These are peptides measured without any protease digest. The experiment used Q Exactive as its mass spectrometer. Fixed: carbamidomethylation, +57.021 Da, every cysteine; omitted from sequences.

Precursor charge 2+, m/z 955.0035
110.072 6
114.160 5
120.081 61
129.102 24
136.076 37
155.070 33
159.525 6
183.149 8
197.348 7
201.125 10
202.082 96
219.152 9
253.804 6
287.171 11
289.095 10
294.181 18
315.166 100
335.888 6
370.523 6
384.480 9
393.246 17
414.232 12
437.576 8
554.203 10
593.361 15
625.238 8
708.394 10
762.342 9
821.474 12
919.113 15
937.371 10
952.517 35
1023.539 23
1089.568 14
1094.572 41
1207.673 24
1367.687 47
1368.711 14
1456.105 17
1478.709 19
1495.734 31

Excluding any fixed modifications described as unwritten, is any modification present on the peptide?
None.

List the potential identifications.
SNIVQCLAAMLDTVVFK (firm)

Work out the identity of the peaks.
imm. F 120.081
y1-H2O+ 129.102
b2+ 202.082
a3+ 287.171
internal QC 289.095
y2+ 294.181
b3+ 315.166
y3+ 393.246
b4+ 414.232
y5+ 593.361
y6+ 708.394
y7+ 821.474
y8+ 952.517
y9+ 1023.539
y10+ 1094.572
y11+ 1207.673
y12+ 1367.687
y13-NH3+ 1478.709